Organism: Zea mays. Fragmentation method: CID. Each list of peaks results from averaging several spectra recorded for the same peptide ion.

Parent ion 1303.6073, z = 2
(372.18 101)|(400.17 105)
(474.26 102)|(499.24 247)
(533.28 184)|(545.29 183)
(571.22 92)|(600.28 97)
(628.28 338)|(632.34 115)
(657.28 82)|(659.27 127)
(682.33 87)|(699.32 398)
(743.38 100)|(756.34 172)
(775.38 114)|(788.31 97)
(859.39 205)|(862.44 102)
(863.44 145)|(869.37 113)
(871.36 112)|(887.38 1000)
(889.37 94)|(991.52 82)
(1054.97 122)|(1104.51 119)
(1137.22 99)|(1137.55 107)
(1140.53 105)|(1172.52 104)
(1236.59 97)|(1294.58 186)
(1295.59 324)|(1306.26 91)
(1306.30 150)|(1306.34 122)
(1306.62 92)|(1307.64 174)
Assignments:
474.26 y4
545.29 y5
775.38 y7
1104.51 y10
1306.62 y12
400.17 b5
499.24 b6
628.28 b7
699.32 b8
756.34 b9
887.38 b10
1172.52 b13
869.37 b10-H2O
372.18 a5
600.28 a7
859.39 a10
1294.58 prec-H2O^2
Sequences that fit: {"GDGVAVEAGMPTSGAAMDTIETALEGR": "90%"}
Modified residues: none
Formula: C106H176N30O42S2
Bonds covered: 12 of 26
Order not fixed by the main ion series: G1-A5, P11-S13, G14-A15, A16-M17, D18-I20, E21-T22, L24-R27